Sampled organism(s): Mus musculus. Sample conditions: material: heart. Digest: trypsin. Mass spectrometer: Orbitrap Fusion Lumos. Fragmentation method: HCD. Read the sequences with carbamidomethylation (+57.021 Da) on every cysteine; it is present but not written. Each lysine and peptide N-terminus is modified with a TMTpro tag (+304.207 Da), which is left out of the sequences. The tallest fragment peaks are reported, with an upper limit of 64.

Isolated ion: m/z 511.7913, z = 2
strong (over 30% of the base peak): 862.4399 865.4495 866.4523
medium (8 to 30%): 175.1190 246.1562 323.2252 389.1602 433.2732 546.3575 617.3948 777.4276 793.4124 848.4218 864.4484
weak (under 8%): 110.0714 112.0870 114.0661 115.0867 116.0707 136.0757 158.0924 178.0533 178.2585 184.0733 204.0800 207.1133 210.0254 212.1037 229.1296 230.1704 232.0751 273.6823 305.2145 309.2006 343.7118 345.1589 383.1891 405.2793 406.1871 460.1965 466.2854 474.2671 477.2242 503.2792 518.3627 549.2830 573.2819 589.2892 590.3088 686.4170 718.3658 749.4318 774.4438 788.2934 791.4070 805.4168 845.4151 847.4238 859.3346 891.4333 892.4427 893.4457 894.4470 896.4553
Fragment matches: 175.1190 y1 +R | 246.1562 y2 +A | 406.1871 y3 +C | 477.2242 y4 +A | 590.3088 y5 +L | 433.2732 b2 +GA | 546.3575 b3 +L | 617.3948 b4 +A | 777.4276 b5 +C | 158.0924 y1-NH3 | 229.1296 y2-NH3 | 389.1602 y3-NH3 | 460.1965 y4-NH3 | 573.2819 y5-NH3 | 405.2793 a2 | 518.3627 a3 | 749.4318 a5 | 503.2792 precursor-NH3++ | 345.1589 int. LAC | 112.0870 imm R-NH3 | 305.2145 cleaved tag
Top hit: GALACAR - very strong, 99%
Elemental formula: C36[13C]7H76N12[15N]2O12S
Precursor mass error: +1.7 ppm
Bond coverage: 5 of 6
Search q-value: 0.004
Peptide ends: one end was not made by the enzyme
Order taken from the database: G1-A2